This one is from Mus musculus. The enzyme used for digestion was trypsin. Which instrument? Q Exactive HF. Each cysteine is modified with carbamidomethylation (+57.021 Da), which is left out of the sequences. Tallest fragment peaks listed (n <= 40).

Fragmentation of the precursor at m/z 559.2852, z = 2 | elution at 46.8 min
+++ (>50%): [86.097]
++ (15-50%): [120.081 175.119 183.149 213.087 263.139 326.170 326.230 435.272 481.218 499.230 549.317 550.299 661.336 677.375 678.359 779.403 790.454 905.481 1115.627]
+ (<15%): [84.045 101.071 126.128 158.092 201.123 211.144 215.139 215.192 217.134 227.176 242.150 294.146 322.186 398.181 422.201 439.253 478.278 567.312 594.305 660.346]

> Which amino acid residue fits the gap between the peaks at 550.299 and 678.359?
Subtraction gives 128.060, which matches the residue mass of glutamine (Q) (128.059).

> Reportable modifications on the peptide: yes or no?
Yes. Mods: cyclisation to pyroglutamate on the N-terminus.

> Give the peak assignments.
- y(1), 175.12
- y(2), 322.19
- y(3), 435.27
- y(4), 550.30
- y(5), 678.36
- y(6), 779.40
- y(1)-NH3, 158.09
- y(5)-H2O, 660.35
- y(5)-NH3, 661.34
- b(4)-H2O, 422.20
- a(1), 84.05
- int LT, 215.14
- imm. L/I, 86.10
- imm. Q, 101.07
- imm. F, 120.08

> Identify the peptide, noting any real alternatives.
(pyro)-QNLTQDLFR, probability 99%